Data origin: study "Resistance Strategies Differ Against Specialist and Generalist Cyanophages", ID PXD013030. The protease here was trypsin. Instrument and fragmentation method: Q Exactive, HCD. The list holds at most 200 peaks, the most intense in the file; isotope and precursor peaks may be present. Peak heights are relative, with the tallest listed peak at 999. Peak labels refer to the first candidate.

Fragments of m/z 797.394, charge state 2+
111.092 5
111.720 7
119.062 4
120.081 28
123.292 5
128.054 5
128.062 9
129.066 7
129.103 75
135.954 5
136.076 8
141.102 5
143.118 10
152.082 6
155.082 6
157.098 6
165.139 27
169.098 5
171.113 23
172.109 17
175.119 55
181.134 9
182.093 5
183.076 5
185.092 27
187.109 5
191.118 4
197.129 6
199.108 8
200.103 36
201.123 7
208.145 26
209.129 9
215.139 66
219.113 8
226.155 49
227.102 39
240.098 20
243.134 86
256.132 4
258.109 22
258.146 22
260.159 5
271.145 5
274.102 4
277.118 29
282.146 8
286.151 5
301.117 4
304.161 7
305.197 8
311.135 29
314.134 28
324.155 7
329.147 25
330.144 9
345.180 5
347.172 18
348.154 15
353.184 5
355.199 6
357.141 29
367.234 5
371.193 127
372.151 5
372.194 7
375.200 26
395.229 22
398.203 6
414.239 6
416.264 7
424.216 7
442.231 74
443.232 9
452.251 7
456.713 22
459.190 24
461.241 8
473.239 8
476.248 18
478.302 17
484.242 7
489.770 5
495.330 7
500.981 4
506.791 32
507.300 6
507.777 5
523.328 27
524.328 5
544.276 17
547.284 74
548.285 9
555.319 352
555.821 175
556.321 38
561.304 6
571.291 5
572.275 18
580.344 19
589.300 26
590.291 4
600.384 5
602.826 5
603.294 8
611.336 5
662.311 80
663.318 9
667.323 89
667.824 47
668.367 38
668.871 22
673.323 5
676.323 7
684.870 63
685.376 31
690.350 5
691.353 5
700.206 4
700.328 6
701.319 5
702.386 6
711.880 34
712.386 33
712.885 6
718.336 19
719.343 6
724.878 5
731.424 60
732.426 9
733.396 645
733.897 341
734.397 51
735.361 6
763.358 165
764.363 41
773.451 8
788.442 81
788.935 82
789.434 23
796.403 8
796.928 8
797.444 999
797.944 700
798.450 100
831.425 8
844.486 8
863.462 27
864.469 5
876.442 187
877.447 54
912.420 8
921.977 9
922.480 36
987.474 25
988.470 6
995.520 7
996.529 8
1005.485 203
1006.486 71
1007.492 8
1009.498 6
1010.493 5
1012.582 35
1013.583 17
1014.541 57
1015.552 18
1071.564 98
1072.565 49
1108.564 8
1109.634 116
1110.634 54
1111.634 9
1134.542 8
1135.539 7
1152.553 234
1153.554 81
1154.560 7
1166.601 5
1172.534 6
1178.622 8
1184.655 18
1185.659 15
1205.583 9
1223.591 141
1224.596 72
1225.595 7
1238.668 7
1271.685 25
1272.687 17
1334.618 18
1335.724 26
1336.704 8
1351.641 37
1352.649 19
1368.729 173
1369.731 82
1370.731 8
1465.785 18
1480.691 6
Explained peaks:
imm. F	120.081
y1	175.119
a2	215.139
b2	243.134
y2-H2O	286.151
y2	304.161
int(EQA-H2O)	311.135
int(EQA)	329.147
int(AFE-H2O)	330.144
int(QAF)	347.172
int(AFE)	348.154
b3-H2O	353.184
b3	371.193
b3 iso1	372.194
y3	375.200
b4-H2O	424.216
b4	442.231
b4 iso1	443.232
int(AFEL)	461.241
y4	476.248
y5	547.284
y5 iso1	548.285
a5	561.304
b5-H2O	571.291
b5-NH3	572.275
b5	589.300
y11-H2O 2+	603.294
y6	662.311
y6 iso1	663.318
y12-H2O 2+	667.323
y12-H2O 2+ iso1	667.824
y12 2+	676.323
a6	690.350
b6-H2O	700.328
b6-NH3	701.319
b6	718.336
b6 iso1	719.343
y7	763.358
y7 iso1	764.363
b7	831.425
y8	876.442
y8 iso1	877.447
y9-H2O	987.474
y9-H2O iso1	988.470
y9	1005.485
y9 iso1	1006.486
y9 iso2	1007.492
y10-H2O	1134.542
y10-H2O iso1	1135.539
y10	1152.553
y10 iso1	1153.554
y10 iso2	1154.560
y11-H2O	1205.583
y11	1223.591
y11 iso1	1224.596
y11 iso2	1225.595
y12-NH3	1334.618
y12	1351.641
y12 iso1	1352.649
y13	1480.691
Candidates: {"LEQAFELTDATAER": "firm, 99%"}
Modifications: none
Chemical formula: C68H108N18O26
Monoisotopic mass: 1592.7682 Da
Matched intensity: 29%
Backbone bonds with an ion: 13 of 13
Precursor neutral mass: 1592.773 Da